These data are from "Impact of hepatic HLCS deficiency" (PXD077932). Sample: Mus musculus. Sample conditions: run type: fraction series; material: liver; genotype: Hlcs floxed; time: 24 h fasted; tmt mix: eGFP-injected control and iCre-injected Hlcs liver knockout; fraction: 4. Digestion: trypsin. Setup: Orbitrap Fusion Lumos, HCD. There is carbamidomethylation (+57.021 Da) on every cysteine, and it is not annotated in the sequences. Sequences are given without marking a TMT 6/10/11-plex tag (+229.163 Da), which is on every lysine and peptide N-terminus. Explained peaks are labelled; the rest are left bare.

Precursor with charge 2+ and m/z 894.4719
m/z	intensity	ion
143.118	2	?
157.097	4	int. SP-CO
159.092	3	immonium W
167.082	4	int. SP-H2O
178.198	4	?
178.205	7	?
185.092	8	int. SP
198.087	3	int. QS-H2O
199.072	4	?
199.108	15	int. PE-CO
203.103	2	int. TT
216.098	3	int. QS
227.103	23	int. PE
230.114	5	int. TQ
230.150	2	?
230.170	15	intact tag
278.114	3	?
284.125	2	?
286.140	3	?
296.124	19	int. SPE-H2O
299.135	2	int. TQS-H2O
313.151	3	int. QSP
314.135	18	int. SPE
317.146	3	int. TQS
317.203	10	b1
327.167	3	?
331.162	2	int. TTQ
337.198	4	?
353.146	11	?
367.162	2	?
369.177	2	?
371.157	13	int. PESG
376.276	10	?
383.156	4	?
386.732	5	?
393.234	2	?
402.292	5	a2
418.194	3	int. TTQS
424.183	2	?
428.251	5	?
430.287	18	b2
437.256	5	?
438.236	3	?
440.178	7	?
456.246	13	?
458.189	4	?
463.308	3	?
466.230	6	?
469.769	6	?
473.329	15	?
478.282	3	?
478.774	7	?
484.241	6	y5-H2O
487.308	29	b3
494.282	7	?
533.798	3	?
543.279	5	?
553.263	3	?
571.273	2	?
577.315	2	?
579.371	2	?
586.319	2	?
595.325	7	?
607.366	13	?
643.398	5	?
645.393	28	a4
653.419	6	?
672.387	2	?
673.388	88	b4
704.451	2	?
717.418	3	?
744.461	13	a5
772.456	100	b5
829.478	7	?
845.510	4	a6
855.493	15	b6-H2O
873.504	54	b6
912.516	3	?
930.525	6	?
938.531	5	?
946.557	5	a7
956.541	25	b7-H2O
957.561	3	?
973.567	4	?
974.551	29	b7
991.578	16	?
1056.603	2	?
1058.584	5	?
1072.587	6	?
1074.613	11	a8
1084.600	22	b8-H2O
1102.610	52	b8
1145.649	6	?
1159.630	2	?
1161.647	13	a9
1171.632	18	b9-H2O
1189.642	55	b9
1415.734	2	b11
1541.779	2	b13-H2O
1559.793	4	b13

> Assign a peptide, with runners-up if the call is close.
1) SIGWVTTQSPESGIP (prob. 99%)